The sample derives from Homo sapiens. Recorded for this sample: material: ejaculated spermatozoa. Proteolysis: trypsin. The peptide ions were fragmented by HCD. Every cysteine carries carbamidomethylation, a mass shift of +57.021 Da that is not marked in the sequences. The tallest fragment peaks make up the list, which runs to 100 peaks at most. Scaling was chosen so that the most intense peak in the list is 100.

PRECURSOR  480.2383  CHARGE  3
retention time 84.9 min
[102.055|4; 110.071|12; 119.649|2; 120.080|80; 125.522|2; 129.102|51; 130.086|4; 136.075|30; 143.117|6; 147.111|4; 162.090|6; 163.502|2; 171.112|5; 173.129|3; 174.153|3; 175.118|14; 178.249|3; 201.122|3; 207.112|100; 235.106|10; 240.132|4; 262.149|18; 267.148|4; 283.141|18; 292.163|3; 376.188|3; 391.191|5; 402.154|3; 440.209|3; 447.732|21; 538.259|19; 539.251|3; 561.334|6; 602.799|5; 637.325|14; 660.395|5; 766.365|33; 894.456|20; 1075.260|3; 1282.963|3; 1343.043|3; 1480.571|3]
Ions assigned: immonium E 102.06 | immonium F 120.08 | immonium Y 136.08 | y1 175.12 | a2 207.11 | b2 235.11 | y2 262.15 | int(YK) 292.16 | y3 391.19 | y7++ 447.73 | y4 538.26 | y9++ 602.80 | y5 637.33 | y6 766.37 | y7 894.46
Proposed peptide: SFFYKEVFESR - high, 99%
Modifications: none | Chemical formula: C69H95N15O19 | Theoretical neutral mass: 1437.6929 Da | Precursor error: +0.1 ppm | Explained intensity: 69% | Bond coverage: 8 of 10